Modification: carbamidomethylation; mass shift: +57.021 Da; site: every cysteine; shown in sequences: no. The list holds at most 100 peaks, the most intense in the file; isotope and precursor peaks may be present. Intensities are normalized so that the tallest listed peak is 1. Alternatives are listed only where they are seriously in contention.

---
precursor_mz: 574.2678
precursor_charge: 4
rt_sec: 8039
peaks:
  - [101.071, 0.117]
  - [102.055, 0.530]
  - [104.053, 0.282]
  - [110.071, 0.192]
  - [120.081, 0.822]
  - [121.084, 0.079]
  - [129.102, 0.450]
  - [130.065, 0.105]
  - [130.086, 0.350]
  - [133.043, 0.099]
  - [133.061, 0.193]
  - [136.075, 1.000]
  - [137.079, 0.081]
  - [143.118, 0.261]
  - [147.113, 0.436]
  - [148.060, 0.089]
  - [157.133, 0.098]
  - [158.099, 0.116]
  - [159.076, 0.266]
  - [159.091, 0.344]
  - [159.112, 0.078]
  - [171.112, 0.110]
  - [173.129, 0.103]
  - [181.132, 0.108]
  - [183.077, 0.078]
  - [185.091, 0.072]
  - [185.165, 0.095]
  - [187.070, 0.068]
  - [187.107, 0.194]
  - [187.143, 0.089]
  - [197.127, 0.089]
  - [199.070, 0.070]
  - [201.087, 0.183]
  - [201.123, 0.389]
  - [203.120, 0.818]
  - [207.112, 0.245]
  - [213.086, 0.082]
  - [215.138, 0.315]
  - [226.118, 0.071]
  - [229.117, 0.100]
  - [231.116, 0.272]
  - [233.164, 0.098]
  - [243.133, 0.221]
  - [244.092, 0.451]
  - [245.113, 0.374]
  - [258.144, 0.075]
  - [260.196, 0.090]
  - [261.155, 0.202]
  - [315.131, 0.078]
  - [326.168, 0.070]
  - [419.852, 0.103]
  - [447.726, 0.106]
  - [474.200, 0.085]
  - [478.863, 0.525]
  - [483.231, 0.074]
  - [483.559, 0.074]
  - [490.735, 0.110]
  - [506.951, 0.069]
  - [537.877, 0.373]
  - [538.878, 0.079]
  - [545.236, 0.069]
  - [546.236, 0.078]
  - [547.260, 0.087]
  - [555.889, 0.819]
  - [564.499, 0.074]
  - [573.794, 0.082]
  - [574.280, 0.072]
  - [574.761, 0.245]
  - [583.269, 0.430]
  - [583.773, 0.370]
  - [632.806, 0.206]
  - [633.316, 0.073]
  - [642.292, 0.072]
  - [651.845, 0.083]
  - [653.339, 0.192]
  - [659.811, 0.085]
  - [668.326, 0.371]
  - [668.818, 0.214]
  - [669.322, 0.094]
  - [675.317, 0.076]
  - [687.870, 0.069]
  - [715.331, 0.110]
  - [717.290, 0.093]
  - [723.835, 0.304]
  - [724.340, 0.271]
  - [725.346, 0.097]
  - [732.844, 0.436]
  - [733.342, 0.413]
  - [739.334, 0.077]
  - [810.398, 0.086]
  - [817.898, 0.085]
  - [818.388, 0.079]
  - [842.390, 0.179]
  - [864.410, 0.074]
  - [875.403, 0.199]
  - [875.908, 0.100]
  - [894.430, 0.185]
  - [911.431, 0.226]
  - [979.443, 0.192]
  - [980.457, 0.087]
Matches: {"MVDQAN(deam)GIEAVWHDESHLNK": "confident"}
Molecular formula: C98H148N28O34S
Monoisotopic mass: 2293.0433 Da
Mass error: -0.5 ppm
Explained intensity: 43%
Organism: Homo sapiens
Measured neutral mass: 2293.042 Da
Order not fixed by the main ion series: M1-V2, D3-Q4, E15-L18
Peak assignments: 101.071 imm. Q, 102.055 imm. E, 104.053 imm. M, 110.071 imm. H, 129.102 y1-H2O, 130.086 y1-NH3, 147.113 y1, 159.091 imm. W, 203.120 a2, 231.116 b2, 243.133 y6 3+, 244.092 internal AN(deam)G, 261.155 y2, 315.131 internal DQA, 474.200 b4, 545.236 b5, 583.269 y9 2+, 583.773 y9 2+ isotope, 632.806 y10 2+, 659.811 y11-NH3 2+, 668.326 y11 2+, 717.290 b7, 723.835 y12-H2O 2+, 724.340 y12-H2O 2+ isotope, 732.844 y12 2+, 733.342 y12 2+ isotope, 817.898 y14 2+, 842.390 y7, 875.403 y15 2+, 875.908 y15 2+ isotope, 979.443 y8

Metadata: Taxon: Homo sapiens. Conditions of this sample: material: colorectal tissue, microdissected cells (FFPE); clinical group: normal mucosa. The spectra were recorded with HCD fragmentation.